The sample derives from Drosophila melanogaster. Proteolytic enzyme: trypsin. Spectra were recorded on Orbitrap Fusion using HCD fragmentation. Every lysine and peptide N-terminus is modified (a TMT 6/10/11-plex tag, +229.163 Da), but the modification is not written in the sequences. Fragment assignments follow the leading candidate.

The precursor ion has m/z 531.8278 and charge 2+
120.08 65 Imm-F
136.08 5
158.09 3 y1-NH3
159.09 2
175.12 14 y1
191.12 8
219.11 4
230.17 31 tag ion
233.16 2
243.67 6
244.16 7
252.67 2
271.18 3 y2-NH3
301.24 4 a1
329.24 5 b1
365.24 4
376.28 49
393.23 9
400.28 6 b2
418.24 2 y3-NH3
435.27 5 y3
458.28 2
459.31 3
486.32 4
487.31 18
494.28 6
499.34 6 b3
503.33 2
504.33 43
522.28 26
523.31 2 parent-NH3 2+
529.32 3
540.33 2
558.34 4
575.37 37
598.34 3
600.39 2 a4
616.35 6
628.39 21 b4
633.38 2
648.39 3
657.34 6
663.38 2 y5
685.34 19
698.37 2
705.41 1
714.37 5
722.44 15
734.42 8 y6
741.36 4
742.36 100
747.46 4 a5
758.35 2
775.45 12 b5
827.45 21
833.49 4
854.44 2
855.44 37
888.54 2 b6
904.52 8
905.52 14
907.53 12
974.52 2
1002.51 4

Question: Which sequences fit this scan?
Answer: VAVEFLR (99%)

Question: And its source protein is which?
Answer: Nuclear pore protein (Nup93-2, Q9VFE7), residues 317 to 323.

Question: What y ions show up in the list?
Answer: y1, y3, y5 and y6.

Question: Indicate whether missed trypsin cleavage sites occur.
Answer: No.